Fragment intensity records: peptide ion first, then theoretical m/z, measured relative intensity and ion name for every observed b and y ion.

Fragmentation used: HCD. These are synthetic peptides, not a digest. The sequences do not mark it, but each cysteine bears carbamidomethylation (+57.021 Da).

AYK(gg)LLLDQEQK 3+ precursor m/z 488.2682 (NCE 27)
647.299:100.0 = y5+
760.384:82.0 = y6+
703.414:49.0 = b5+
590.330:39.0 = b4+
614.848:25.0 = y9++
532.273:22.0 = y4+
477.246:21.0 = b3+
873.468:19.0 = y7+
275.171:10.0 = y2+
380.695:10.0 = y6++
235.108:8.0 = b2+
816.498:8.0 = b6+
147.113:7.0 = y1+
404.214:7.0 = y3+
986.552:6.0 = y8+
696.380:5.0 = y10++
239.126:3.0 = b3++
295.668:3.0 = b4++
324.153:3.0 = y5++
352.211:3.0 = b5++
437.237:2.0 = y7++

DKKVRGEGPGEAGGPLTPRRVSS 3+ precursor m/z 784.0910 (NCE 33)
769.408:100.0 = y16++
599.339:60.0 = y12++
862.440:20.0 = y18++

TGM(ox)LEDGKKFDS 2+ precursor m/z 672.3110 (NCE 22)
619.790:100.0 = b11++
562.276:34.0 = b10++
681.357:26.0 = y6+
593.276:21.0 = y10++
796.384:18.0 = y7+
925.426:18.0 = y8+
1038.510:14.0 = y9+
621.787:13.0 = y11++
306.112:12.0 = b3+
976.477:12.0 = b9+
496.240:10.0 = y4+
548.238:10.0 = b5+
419.196:8.0 = b4+
368.145:7.0 = y3+
848.382:7.0 = b8+
488.742:4.0 = b9++
221.077:2.0 = y2+
624.335:2.0 = y5+

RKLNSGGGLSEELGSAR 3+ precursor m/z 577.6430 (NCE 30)
390.210:100.0 = y4+
848.411:95.0 = y8+
632.336:78.0 = y6+
503.294:71.0 = y5+
770.427:66.0 = b8+
761.379:50.0 = y7+
883.511:43.0 = b9+
713.405:18.0 = b7+
485.775:17.0 = b10++
442.259:16.0 = b9++
614.818:14.0 = b12++
175.119:13.0 = y1+
385.717:12.0 = b8++
550.296:12.0 = b11++
599.362:12.0 = b5+
970.543:11.0 = b10+
333.188:10.0 = y3+
656.384:9.0 = b6+
512.330:7.0 = b4+
1099.585:7.0 = b11+
1228.628:7.0 = b12+
246.156:5.0 = y2+
252.150:4.0 = y5++
961.495:3.0 = y9+
381.193:2.0 = y7++
424.709:2.0 = y8++

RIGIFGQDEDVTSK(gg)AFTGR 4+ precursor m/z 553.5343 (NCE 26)
440.298:100.0 = b4+
587.366:50.0 = b5+
720.342:46.0 = y12++
480.257:34.0 = y4+
551.294:31.0 = y5+
644.388:25.0 = b6+
333.188:22.0 = y3+
812.882:19.0 = y14++
981.511:18.0 = y8+
491.259:17.0 = y8++
598.307:16.0 = y10++
662.828:15.0 = y11++
880.464:13.0 = y7+
772.446:12.0 = b7+
322.698:10.0 = b6++
440.735:10.0 = y7++
397.219:9.0 = y6++
540.793:9.0 = y9++
232.140:8.0 = y2+
327.214:7.0 = b3+
784.371:7.0 = y13++
793.432:6.0 = y6+
887.473:6.0 = b8+
294.187:5.0 = b5++
566.275:5.0 = b10++
591.280:5.0 = y15+++
666.333:5.0 = b12++
444.240:4.0 = b8++
523.250:4.0 = y13+++
1131.543:4.0 = b10+
240.632:3.0 = y4++
386.727:3.0 = b7++
615.809:3.0 = b11++
175.119:2.0 = y1+
270.192:2.0 = b2+
508.762:2.0 = b9++
709.849:2.0 = b13++
830.918:2.0 = b14++
886.416:2.0 = y15++
1080.580:2.0 = y9+
1195.607:2.0 = y10+
866.437:1.0 = b15++
1016.516:1.0 = b9+
1230.611:1.0 = b11+

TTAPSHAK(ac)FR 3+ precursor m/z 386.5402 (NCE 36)
563.330:100.0 = y4+
350.698:65.0 = y5++
787.421:47.0 = y6+
700.389:33.0 = y5+
492.293:31.0 = y3+
175.119:27.0 = y1+
394.214:20.0 = y6++
442.741:17.0 = y7++
884.474:12.0 = y7+
203.103:9.0 = b2+
322.187:9.0 = y2+

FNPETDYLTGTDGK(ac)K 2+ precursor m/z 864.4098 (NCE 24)
733.854:100.0 = y13++
1466.701:13.0 = y13+
748.384:12.0 = y7+
1240.606:11.0 = y11+
262.119:10.0 = b2+
647.336:9.0 = y6+
861.468:8.0 = y8+
1024.531:7.0 = y9+
1139.558:7.0 = y10+
790.876:4.0 = y14++
374.240:3.0 = y3+
147.113:2.0 = y1+
867.352:2.0 = b7+
1369.648:2.0 = y12+
590.314:1.0 = y5+
980.436:1.0 = b8+

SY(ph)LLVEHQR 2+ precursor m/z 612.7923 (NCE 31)
331.069:100.0 = b2+
444.153:93.0 = b3+
668.347:88.0 = y5+
569.279:82.0 = y4+
781.432:62.0 = y6+
894.516:38.0 = y7+
440.236:36.0 = y3+
557.237:25.0 = b4+
447.761:16.0 = y7++
303.178:12.0 = y2+
175.119:11.0 = y1+
391.219:7.0 = y6++
656.305:5.0 = b5+
334.677:4.0 = y5++
922.407:3.0 = b7+
1050.466:2.0 = b8+

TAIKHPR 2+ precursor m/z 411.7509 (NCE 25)
409.231:100.0 = y3+
537.326:86.0 = y4+
325.708:78.0 = y5++
650.410:56.0 = y5+
173.092:47.0 = b2+
272.172:39.0 = y2+
361.227:37.0 = y6++
175.119:12.0 = y1+
269.166:12.0 = y4++
286.176:10.0 = b3+
414.271:5.0 = b4+
721.447:4.0 = y6+
551.330:2.0 = b5+

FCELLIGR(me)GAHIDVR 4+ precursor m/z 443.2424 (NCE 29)
274.187:100.0 = y2+
610.865:76.0 = y11++
554.323:64.0 = y10++
667.407:53.0 = y12++
497.781:41.0 = y9++
541.631:26.0 = y14+++
407.579:18.0 = y11+++
445.274:17.0 = y12+++
389.214:15.0 = y3+
308.106:14.0 = b2+
731.928:13.0 = y13++
488.288:12.0 = y13+++
502.298:11.0 = y4+
369.884:7.0 = y10+++
175.119:6.0 = y1+
320.182:6.0 = y5++
437.149:5.0 = b3+
639.357:5.0 = y5+
251.653:3.0 = y4++
550.233:3.0 = b4+
767.416:3.0 = y7+
634.832:2.0 = b11++
1131.598:2.0 = b10+
332.190:1.0 = y9+++

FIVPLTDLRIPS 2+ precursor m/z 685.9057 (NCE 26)
1011.583:100.0 = y9+
506.295:98.0 = y9++
261.160:72.0 = b2+
555.830:42.0 = y10++
360.228:26.0 = b3+
1110.652:13.0 = y10+
585.372:10.0 = y5+
801.446:9.0 = y7+
700.399:7.0 = y6+
203.103:6.0 = y2+
914.531:3.0 = y8+
1168.709:3.0 = b10+
472.288:2.0 = y4+
570.365:2.0 = b5+

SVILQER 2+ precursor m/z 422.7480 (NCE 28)
658.388:100.0 = y5+
545.304:67.0 = y4+
432.220:37.0 = y3+
187.108:35.0 = b2+
300.192:10.0 = b3+
329.698:8.0 = y5++
175.119:7.0 = y1+
304.162:4.0 = y2+
273.156:1.0 = y4++
413.276:1.0 = b4+

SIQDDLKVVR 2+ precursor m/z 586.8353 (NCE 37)
972.547:100.0 = y8+
175.119:95.1 = y1+
844.489:70.8 = y7+
614.435:56.1 = y5+
729.462:46.3 = y6+
373.256:36.6 = y3+
501.351:34.2 = y4+
201.123:26.8 = b2+
274.187:19.5 = y2+
998.552:17.1 = b9+
486.777:12.2 = y8++
307.721:9.8 = y5++
329.182:4.9 = b3+
365.235:4.9 = y6++
422.748:4.9 = y7++
543.319:4.9 = y9++

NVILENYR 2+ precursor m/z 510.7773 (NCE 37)
807.436:100.0 = y6+
694.352:69.0 = y5+
214.119:40.0 = b2+
581.268:29.0 = y4+
452.225:20.0 = y3+
175.119:15.0 = y1+
327.203:8.0 = b3+
338.182:5.0 = y2+
906.504:1.0 = y7+